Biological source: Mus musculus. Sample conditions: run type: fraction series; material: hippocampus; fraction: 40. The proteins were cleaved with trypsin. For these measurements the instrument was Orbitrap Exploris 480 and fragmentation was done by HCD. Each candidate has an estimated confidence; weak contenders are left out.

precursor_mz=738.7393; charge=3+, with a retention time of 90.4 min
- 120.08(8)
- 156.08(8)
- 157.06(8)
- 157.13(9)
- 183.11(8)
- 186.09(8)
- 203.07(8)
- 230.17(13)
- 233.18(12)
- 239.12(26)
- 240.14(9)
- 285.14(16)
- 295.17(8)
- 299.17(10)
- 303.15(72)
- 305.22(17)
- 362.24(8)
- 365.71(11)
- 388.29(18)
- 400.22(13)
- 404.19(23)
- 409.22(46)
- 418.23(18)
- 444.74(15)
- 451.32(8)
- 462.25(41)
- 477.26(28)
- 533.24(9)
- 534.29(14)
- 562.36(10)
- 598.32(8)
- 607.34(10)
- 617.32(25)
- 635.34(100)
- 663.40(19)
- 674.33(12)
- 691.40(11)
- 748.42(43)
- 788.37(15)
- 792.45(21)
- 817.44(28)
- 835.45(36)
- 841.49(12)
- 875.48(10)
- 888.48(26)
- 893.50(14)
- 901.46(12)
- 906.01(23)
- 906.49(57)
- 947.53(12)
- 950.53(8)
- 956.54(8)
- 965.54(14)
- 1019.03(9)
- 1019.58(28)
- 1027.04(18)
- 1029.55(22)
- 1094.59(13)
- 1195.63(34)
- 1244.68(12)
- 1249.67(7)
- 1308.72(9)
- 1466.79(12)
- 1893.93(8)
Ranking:
1) (+304.21)-GDGTISAITEK(+304.21)ETHF [almost certain, 99%]
Elemental formula: C85[13C]14H158N20[15N]4O32
Monoisotopic mass: 2213.1825 Da
Precursor error: +6.1 ppm
Intensity explained: 66%
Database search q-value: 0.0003
Protein: Sodium- and chloride-dependent GABA transporter 3 (Slc6a11, P31650)
Residues: 613-627
Species: Mus musculus
Neutral mass: 2213.196 Da
Stretches of unproven order: H14-F15
Fragment ions: 303.15 [y2], 404.19 [y3], 533.24 [y4], 965.54 [y5], 1094.59 [y6], 1195.63 [y7], 598.32 [y7^2], 1308.72 [y8], 1466.79 [y10], 362.24 [b1], 477.26 [b2], 534.29 [b3], 635.34 [b4], 748.42 [b5], 835.45 [b6], 906.49 [b7], 1019.58 [b8], 1249.67 [b10], 841.49 [b11^2], 906.01 [b12^2], 956.54 [b13^2], 285.14 [y2-H2O], 947.53 [y5-H2O], 617.32 [b4-H2O], 817.44 [b6-H2O], 888.48 [b7-H2O], 607.34 [a4], 239.12 [int TH], 562.36 [int EK(+304.21)], 663.40 [int TEK(+304.21)], 691.40 [int EK(+304.21)E], 792.45 [int TEK(+304.21)E], 120.08 [imm F], 305.22 [intact tag]